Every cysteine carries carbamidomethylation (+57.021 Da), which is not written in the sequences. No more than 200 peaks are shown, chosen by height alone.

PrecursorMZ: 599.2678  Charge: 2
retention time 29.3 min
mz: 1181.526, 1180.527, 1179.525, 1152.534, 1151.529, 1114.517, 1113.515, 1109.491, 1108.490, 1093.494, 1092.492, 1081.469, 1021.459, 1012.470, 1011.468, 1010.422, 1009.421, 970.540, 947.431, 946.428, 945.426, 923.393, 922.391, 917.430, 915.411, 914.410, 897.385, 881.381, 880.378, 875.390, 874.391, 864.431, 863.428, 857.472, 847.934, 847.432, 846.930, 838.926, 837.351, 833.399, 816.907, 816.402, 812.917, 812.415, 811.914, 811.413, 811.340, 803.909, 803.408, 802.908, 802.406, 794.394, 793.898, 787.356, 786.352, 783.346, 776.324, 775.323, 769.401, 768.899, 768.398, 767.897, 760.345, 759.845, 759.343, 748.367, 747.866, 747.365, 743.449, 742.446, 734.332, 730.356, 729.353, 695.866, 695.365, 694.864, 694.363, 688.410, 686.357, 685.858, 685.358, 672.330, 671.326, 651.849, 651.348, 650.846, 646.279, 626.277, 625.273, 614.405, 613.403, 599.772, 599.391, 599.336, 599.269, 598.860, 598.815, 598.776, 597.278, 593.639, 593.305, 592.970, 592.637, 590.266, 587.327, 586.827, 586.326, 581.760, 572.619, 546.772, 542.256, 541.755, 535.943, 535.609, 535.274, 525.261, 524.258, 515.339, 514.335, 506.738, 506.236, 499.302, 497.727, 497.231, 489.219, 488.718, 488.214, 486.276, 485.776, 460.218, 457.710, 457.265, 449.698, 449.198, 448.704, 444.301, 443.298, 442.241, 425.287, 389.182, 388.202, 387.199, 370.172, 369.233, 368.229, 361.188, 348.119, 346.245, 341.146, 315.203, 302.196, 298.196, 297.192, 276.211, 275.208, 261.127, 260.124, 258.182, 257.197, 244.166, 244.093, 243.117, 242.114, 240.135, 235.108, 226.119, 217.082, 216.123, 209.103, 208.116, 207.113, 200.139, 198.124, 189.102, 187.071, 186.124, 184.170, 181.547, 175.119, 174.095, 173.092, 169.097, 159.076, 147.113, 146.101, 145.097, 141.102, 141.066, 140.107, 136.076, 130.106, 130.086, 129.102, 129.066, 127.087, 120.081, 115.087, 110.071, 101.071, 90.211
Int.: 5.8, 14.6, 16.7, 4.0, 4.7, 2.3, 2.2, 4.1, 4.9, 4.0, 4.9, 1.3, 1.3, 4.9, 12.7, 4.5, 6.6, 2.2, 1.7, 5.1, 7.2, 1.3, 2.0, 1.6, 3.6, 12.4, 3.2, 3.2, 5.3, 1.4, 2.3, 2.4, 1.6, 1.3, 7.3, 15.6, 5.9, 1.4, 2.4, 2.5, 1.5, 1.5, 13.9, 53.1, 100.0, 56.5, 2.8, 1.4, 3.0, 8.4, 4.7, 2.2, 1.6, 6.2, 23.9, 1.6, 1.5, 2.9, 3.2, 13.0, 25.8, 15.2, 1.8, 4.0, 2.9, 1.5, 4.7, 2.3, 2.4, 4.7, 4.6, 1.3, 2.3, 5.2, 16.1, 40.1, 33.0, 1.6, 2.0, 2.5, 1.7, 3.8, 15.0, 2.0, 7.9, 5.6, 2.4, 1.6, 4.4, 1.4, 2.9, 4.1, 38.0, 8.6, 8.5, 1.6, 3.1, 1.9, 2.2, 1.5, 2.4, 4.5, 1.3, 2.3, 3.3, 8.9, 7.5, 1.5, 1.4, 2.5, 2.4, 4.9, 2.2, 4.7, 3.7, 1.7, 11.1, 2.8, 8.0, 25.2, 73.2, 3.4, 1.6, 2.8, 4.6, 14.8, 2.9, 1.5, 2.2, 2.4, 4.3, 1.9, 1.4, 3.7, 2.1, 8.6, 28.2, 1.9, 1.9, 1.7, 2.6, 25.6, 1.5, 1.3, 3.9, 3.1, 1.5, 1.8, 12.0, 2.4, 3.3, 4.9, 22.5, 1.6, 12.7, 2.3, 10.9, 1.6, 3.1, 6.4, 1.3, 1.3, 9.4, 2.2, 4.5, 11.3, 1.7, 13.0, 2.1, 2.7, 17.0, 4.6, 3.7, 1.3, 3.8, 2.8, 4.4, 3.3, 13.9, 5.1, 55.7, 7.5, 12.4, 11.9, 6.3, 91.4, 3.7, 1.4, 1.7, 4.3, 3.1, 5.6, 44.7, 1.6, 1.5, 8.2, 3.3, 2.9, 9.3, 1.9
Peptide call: DAPQDFHPDR (prob. 99%)
PTMs: none | Error: -0.0 ppm | Explained intensity: 22% | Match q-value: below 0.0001 | Neutral mass: 1196.521 Da | Order taken from the database: P8-D9
Explained peaks:
* 101.071 = imm Q
* 110.071 = imm H
* 120.081 = imm F
* 159.076 = a2
* 175.119 = y1
* 187.071 = b2
* 341.146 = int PQD
* 370.172 = y3-NH3
* 387.199 = y3
* 388.202 = y3+i
* 448.704 = y7-H2O(2+)
* 449.198 = y7-NH3(2+)
* 449.698 = y7-NH3(2+)+i
* 457.710 = y7(2+)
* 488.214 = int PQDF
* 497.231 = y8-H2O(2+)
* 506.236 = y8(2+)
* 506.738 = y8(2+)+i
* 524.258 = y4
* 525.261 = y4+i
* 541.755 = y9(2+)
* 542.256 = y9(2+)+i
* 590.266 = prec-H2O(2+)
* 599.269 = prec(2+)
* 599.772 = prec(2+)+i
* 625.273 = int PQDFH
* 626.277 = int PQDFH+i
* 671.326 = y5
* 672.330 = y5+i
* 783.346 = a7
* 786.352 = y6
* 787.356 = y6+i
* 811.340 = b7
* 897.385 = y7-NH3
* 914.410 = y7
* 915.411 = y7+i
* 1011.468 = y8
* 1012.470 = y8+i
Another precursor seems to contribute: TASFSESRADEVAPAKK/3 at m/z 598.64, with y1 147.113, b2 173.092, b3 260.124, y2 275.208, y3 346.245, y4 443.298, y5 514.335, y6 613.403, y7 742.446, y8 857.472

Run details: Species listed for the study: Escherichia coli and Homo sapiens. Digestion of the proteins employed trypsin. Instrument = Orbitrap Eclipse; fragmentation = HCD.